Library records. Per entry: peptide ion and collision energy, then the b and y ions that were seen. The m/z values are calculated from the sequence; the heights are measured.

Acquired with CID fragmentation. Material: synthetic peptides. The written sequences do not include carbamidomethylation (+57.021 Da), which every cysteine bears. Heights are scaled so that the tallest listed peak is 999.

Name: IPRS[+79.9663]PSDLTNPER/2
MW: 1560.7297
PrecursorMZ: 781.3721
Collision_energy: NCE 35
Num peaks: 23
367.245 60 b3
401.214 280 y3
466.228 20 y8²⁺
515.257 140 y4
534.244 60 b4
581.269 30 b10²⁺
598.253 20 y10²⁺
616.305 90 y5
629.795 10 b11²⁺
676.304 709 y11²⁺
718.328 200 b6
724.830 370 y12²⁺
729.389 999 y6
833.355 460 b7
844.416 100 y7
931.448 20 y8
946.439 60 b8
1028.501 939 y9
1047.487 20 b9
1161.530 190 b10
1195.499 140 y10
1351.600 30 y11
1387.625 110 b12

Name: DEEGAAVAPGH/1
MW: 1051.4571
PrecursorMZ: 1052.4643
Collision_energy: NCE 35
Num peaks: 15
310.151 619 y3
374.119 40 b3
381.188 729 y4
480.257 190 y5
502.178 60 b5
551.294 160 y6
573.215 190 b6
622.331 30 y7
672.284 450 b7
679.352 270 y8
743.321 999 b8
808.395 200 y9
840.373 30 b9
897.395 190 b10
937.437 519 y10

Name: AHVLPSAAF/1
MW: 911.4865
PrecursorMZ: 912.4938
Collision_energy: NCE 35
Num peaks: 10
308.172 250 b3
395.193 30 y4
421.256 310 b4
492.245 669 y5
518.309 30 b5
605.341 380 b6
676.378 410 b7
704.398 60 y7
747.415 999 b8
841.457 20 y8

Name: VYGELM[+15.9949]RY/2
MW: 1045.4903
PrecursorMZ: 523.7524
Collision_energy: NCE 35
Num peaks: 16
182.081 40 y1
263.139 240 b2
320.160 40 b3
338.182 60 y2
392.687 30 y6²⁺
433.215 120 b7²⁺
449.203 80 b4
474.218 240 y7²⁺
485.218 100 y3
562.287 30 b5
598.302 170 y4
709.323 30 b6
727.344 50 y5
784.366 999 y6
865.424 50 b7
947.429 60 y7

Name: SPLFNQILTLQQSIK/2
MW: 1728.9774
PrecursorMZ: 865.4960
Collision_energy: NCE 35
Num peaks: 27
298.176 176 b3
347.229 59 y3
445.245 147 b4
475.287 206 y4
522.327 88 y9²⁺
559.287 88 b5
586.356 147 y10²⁺
603.346 353 y5
643.377 59 y11²⁺
687.346 147 b6
716.430 529 y6
773.454 206 y13²⁺
800.430 323 b7
817.478 999 y7
913.514 558 b8
930.562 940 y8
1014.562 118 b9
1043.646 294 y9
1127.646 147 b10
1171.704 206 y10
1255.704 206 b11
1285.747 353 y11
1383.763 118 b12
1432.816 118 y12
1470.795 88 b13
1545.900 29 y13
1583.879 59 b14

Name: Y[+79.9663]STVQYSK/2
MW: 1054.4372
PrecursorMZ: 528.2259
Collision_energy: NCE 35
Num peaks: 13
234.145 270 y2
263.137 20 y4²⁺
312.671 999 y5²⁺
331.069 490 b2
397.208 819 y3
406.711 30 y7²⁺
432.117 370 b3
624.335 450 y5
659.244 390 b5
725.383 879 y6
812.415 100 y7
822.307 330 b6
909.339 220 b7